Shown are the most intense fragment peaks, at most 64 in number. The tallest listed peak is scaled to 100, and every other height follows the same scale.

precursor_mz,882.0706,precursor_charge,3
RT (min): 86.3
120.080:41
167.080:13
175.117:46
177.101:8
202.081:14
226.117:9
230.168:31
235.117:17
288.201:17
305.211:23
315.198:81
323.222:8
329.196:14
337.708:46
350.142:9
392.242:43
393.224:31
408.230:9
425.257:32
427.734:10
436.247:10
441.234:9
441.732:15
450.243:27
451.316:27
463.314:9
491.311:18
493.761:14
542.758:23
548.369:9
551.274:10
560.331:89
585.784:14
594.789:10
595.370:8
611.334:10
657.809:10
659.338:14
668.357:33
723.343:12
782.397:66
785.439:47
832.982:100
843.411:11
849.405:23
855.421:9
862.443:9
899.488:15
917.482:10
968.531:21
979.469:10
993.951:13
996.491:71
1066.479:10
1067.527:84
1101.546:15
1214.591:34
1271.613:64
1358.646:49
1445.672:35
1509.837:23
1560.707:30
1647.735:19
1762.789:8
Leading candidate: [TMTpro]-SVS[Phospho]PQNSDSSGFADVNGWHLR
How sure: near certain, 99%
Elemental formula: C104[13C]7H168N31[15N]2O40P
Bonds covered: 18 of 20
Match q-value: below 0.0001
Protein: DnaJ homolog subfamily C member 12 (DNAJC12, Q9UKB3)
Position in protein: 158-178
Taxon: Homo sapiens
Neutral mass: 2643.190 Da
Peak assignments: 560.33 -> b3-H3PO4; 1067.53 -> y9; 996.49 -> y8; 782.40 -> y6; 1271.61 -> y11; 1358.65 -> y12; 785.44 -> b5-H3PO4; 175.12 -> y1; 392.24 -> b1; 120.08 -> Imm-F; 1445.67 -> y13; 1214.59 -> y10; 668.36 -> y5; 425.26 -> y3; 1560.71 -> y14; 849.41 -> prec-H3PO4+++; 305.21 -> tag ion; 1647.74 -> y15; 491.31 -> b2; 288.20 -> y2; 899.49 -> b6-H3PO4; 1101.55 -> b8-H3PO4; 202.08 -> int. NS; 993.95 -> y18++; 723.34 -> y13++; 979.47 -> y8-NH3; 1066.48 -> b7-H2O; 611.33 -> y4; 226.12 -> int. PQ; 463.31 -> a2; 408.23 -> y3-NH3; 441.23 -> y7++

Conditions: Organisms in this study: Homo sapiens and Bos taurus. The sample: strain: Expi293; material: cell line tryptic peptides; treatment: pooled quench conditions; extract: phosphopeptide enriched (Zr IMAC); pooled channels: Tris, hydroxylamine, methylamine quench. The proteins underwent trypsin digestion. Measured on Orbitrap Ascend (HCD).